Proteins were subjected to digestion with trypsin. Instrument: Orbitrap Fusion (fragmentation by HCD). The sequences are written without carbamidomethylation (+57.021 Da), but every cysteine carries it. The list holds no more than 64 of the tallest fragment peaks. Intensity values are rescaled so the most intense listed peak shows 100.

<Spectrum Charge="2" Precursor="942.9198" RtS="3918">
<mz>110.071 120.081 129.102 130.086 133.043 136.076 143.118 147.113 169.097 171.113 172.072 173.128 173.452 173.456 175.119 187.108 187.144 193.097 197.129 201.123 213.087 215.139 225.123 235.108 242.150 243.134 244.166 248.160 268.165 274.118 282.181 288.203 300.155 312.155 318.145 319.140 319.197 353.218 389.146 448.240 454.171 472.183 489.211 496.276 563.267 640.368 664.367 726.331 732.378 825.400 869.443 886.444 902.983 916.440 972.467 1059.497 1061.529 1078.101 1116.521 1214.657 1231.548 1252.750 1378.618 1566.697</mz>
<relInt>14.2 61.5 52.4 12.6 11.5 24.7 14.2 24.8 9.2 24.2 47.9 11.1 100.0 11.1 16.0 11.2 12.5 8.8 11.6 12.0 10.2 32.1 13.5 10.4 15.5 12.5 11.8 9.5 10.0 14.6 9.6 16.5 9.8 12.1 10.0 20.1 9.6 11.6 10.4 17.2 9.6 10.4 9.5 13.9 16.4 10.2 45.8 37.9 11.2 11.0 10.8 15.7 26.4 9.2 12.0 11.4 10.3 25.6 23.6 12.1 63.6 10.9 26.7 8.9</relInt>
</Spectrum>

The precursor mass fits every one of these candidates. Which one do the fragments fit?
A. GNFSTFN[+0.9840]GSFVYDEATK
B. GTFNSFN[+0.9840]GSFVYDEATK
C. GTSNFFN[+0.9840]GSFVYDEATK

Answer: A
Matches among the b and y ions: 15 for A, 12 for B and 12 for C.

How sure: 99%
Peak annotations:
120.081  Imm-F
129.102  y1-18
130.086  y1-17
136.076  Imm-Y
147.113  y1
172.072  b2
248.160  y2
319.140  b3
319.197  y3
389.146  b4-17
448.240  y4
489.211  b5-18
563.267  y5
726.331  y6
825.400  y7
972.467  y8
1059.497  y9
1116.521  y10
1231.548  y11
1378.618  y12
1566.697  y14